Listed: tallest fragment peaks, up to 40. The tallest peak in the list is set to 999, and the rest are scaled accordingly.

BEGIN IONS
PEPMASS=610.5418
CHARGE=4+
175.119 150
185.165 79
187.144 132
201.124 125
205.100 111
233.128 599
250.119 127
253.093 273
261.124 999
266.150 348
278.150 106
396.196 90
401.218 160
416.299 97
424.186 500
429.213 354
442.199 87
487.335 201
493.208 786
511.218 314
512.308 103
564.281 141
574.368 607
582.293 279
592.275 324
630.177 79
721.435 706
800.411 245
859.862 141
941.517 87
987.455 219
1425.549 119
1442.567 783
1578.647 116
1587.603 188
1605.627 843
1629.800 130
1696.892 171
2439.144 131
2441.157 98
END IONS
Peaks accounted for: {"175.12": "y1", "253.09": "b2", "416.30": "y3", "487.34": "y4", "574.37": "y5", "630.18": "b5", "721.44": "y6", "859.86": "b14++", "1425.55": "b12-NH3", "1442.57": "b12", "1605.63": "b13", "1696.89": "y14", "2439.14": "p"}
Putative peptide: DHC(+57.02)C(+57.02)GLNAGRWDYIFSAIKR, 99%
PTMs: carbamidomethylation on C3 and carbamidomethylation on C4 | Formula: C106H159N33O30S2 | Monoisotopic mass: 2438.1372 Da | Backbone bonds with an ion: 10 of 19 | From protein: Malate synthase (NEMVEDRAFT_v1g160432, A7RM90) | Position in protein: 262-281 | Residues whose order the peaks leave open: D1-H2, C3-G5, N7-D12, I18-K19

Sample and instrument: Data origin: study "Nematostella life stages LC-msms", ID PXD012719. organism=Nematostella vectensis. Peptides were produced with trypsin as the protease. Data acquired on Q Exactive. These are deconvoluted peaks, so an ion of higher charge, the precursor included, can appear at its 1+ m/z.